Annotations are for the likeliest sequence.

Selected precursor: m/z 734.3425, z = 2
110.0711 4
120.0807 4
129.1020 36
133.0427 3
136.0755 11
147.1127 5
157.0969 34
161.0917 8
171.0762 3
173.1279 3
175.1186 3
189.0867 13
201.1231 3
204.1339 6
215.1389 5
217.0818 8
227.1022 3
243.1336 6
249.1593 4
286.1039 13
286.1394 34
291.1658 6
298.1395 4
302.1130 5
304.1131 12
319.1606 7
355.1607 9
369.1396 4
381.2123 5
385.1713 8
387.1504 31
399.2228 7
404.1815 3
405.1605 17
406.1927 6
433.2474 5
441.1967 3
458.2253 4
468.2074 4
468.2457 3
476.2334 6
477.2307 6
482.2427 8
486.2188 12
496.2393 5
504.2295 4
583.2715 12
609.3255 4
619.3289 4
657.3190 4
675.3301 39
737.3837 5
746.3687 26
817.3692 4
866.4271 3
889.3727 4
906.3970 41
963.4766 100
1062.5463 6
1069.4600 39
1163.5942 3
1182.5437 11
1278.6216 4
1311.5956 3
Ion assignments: y1 +K at 147.1127, y3 +GS at 291.1658, y4 +D at 406.1927, y5 +A at 477.2307, y7 +PT at 675.3301, y8 +A at 746.3687, y9 +C(+57.02) at 906.3970, y10 +Y at 1069.4600, y11 +L at 1182.5437, y12 +E at 1311.5956, b2 +GV at 157.0969, b3 +E at 286.1394, b4 +L at 399.2228, y7-H2O at 657.3190, y9-NH3 at 889.3727, b4-H2O at 381.2123, a2 at 129.1020, int EL-CO at 215.1389, int EL at 243.1336, int PTAD at 385.1713, immonium C(cam) at 133.0427, immonium Y at 136.0755
Hits:
1. GVELYC(+57.02)APTADGSK (confidence 99%)
Monoisotopic mass: 1466.6711 Da
Precursor error: -0.5 ppm
Matched intensity: 48%
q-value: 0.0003

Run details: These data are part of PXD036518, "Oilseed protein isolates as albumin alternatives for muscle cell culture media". Peptides were produced with trypsin as the protease. Instrument: Orbitrap Exploris 480, HCD.